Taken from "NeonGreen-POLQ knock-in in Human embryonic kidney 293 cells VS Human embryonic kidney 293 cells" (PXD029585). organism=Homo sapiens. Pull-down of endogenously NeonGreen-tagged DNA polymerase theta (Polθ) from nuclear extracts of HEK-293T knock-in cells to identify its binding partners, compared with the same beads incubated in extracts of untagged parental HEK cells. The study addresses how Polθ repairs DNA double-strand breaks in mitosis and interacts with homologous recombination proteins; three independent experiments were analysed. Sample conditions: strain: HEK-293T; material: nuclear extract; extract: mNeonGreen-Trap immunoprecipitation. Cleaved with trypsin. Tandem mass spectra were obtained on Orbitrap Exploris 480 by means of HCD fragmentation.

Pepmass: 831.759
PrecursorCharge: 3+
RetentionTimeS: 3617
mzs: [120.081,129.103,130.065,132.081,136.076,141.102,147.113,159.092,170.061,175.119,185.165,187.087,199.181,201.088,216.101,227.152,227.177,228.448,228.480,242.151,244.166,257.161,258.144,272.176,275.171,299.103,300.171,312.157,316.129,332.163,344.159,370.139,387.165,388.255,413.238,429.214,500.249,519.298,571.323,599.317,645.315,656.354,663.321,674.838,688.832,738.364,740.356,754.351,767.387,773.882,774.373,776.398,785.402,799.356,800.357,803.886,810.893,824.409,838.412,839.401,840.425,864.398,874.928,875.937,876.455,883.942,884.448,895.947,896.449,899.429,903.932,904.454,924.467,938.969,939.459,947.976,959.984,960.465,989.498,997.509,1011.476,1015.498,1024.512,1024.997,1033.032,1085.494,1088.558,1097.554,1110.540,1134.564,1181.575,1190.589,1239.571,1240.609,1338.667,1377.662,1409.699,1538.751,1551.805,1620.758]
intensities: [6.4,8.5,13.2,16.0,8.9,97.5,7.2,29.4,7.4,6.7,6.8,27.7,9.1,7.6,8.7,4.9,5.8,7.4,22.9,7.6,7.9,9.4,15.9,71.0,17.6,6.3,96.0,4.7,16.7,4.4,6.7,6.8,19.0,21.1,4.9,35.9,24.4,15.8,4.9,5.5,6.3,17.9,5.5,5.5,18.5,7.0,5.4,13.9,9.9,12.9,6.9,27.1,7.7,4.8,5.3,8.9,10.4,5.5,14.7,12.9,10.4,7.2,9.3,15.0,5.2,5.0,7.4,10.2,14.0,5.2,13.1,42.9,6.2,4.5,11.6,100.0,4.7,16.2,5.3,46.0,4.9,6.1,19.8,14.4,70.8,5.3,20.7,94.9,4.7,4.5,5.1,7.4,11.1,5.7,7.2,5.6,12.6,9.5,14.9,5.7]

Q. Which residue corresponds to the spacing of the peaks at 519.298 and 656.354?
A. A residue mass of 137.059, that of histidine (H), matches the observed gap of 137.056.

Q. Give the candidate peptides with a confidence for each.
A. LWEAVSGAQPVGREEVEHMIQK
Probability: 99%

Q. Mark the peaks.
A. 947.976 = y17 2+ | 300.171 = b2 | 1097.554 = y20 2+ | 272.176 = a2 | 1033.032 = y19 2+ | 997.509 = y18 2+ | 904.454 = y16 2+ | 429.214 = b3 | 159.092 = imm W | 776.398 = y13 2+ | 500.249 = b4 | 388.255 = y3 | 1088.558 = y20-H2O 2+ | 1024.512 = y19-NH3 2+ | 387.165 = int(WEA) | 656.354 = y5 | 275.171 = y2 | 316.129 = int(WE) | 258.144 = y2-NH3 | 519.298 = y4 | 875.937 = y15 2+ | 1551.805 = y13 | 896.449 = y16-NH3 2+ iso1 | 939.459 = y17-NH3 2+ | 840.425 = y14 2+ | 895.947 = y16-NH3 2+ | 767.387 = y6-H2O | 257.161 = y2-H2O | 129.103 = y1-H2O | 785.402 = y6 | 201.088 = int(EA) | 242.151 = int(IQ) | 1190.589 = y21 2+ | 1338.667 = y11-NH3 | 147.113 = y1 | 344.159 = int(SGAQ) | 924.467 = b9-H2O | 599.317 = b5 | 1181.575 = y21-H2O 2+ | 571.323 = a5 | 938.969 = y17-H2O 2+

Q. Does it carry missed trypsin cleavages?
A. 1 altogether: after R13.

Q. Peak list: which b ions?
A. b2, b3, b4 and b5.

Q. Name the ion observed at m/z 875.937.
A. Peak m/z 875.937 -> y15 2+: the last 15 residues (AQPVGREEVEHMIQK), charge 2+.

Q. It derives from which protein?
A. Zinc finger protein 346 (ZNF346, Q9UL40), residues 44 to 65.